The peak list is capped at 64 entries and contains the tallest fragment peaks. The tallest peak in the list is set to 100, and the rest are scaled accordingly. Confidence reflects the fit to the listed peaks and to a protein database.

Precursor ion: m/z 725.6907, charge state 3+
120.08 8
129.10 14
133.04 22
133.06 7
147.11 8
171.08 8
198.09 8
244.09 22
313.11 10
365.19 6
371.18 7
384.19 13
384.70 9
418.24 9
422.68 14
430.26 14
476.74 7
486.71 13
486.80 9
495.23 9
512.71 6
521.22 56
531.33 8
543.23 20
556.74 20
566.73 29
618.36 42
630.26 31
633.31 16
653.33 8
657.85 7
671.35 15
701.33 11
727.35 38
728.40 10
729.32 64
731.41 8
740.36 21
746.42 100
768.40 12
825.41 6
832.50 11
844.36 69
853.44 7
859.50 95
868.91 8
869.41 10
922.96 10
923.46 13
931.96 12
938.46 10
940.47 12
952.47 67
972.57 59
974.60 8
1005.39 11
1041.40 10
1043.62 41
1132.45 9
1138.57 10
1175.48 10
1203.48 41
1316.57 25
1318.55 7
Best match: (carb)-GNRGDSVDQC(cam)ALIQSIRDK
How sure: low, 60%
Peak assignments:
147.11,y(1)
418.24,y(3)
531.33,y(4)
618.36,y(5)
746.42,y(6)
859.50,y(7)
430.26,y(7)++
486.80,y(8)++
1043.62,y(9)
371.18,b(3)
543.23,b(5)
630.26,b(6)
729.32,b(7)
844.36,b(8)
422.68,b(8)++
486.71,b(9)++
1132.45,b(10)
566.73,b(10)++
1203.48,b(11)
1316.57,b(12)
129.10,y(1)-H2O
728.40,y(6)-H2O
657.85,y(11)-NH3++
701.33,a(7)
1175.48,a(11)
244.09,internal DQ
133.04,C(cam) immonium

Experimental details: The sample was obtained from Mus musculus. Conditions of this sample: material: extracellular matrix deposited by neonatal dermal fibroblasts; genotype: Spag17 heterozygous; extract: decellularized matrix, urea solubilized, deglycosylated, Lys-C/trypsin digest. Proteolysis was carried out with trypsin. The measurements were made on LTQ Orbitrap Velos.